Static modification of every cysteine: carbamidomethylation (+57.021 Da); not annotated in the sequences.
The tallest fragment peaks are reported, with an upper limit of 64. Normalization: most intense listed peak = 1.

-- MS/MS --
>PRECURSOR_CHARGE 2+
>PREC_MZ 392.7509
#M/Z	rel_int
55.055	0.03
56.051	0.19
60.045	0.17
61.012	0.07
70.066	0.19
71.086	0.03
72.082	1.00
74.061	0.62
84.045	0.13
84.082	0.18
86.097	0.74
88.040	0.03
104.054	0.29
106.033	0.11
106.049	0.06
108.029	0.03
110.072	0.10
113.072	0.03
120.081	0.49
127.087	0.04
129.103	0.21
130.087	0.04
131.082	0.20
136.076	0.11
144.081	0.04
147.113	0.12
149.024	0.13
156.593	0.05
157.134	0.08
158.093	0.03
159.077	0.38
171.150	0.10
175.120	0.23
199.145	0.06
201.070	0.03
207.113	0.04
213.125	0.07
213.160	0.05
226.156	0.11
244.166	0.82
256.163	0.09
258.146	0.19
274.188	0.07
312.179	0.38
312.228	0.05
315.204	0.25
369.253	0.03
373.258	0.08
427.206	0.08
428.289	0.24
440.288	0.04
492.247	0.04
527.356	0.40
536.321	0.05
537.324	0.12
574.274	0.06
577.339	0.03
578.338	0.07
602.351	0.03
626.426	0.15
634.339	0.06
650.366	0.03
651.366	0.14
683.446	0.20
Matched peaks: 70.066 (P immonium) | 72.082 (V immonium) | 74.061 (a1) | 84.082 (K-17 immonium) | 86.097 (L/I immonium) | 129.103 (y1-18) | 130.087 (y1-17) | 131.082 (a2) | 147.113 (y1) | 159.077 (b2) | 171.150 (VV-28 internal) | 199.145 (VV internal) | 213.160 (VL internal) | 226.156 (y2-18) | 244.166 (y2) | 258.146 (b3) | 312.228 (VVL internal) | 315.204 (y3) | 369.253 (GVVL internal) | 428.289 (y4) | 527.356 (y5) | 626.426 (y6) | 683.446 (y7)
First choice: TGVVLAPK
How sure: 0.99
Modifications: none | Formula: C36H65N9O10 | Monoisotopic mass: 783.4854 Da | Explained intensity: 61% | Cleavages seen: 7 of 7 | Neutral mass: 783.487 Da

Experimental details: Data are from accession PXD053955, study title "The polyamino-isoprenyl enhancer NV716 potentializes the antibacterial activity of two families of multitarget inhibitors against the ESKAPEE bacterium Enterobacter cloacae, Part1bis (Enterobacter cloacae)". Species of origin: Enterobacter cloacae. Experimental condition: strain: ATCC 23355; material: cell lysate; extract: streptavidin enrichment of click-labelled proteins. The peptides result from digestion with trypsin. Spectra from Q Exactive Plus. Charge deconvolution was applied to those fragments whose charge was readable.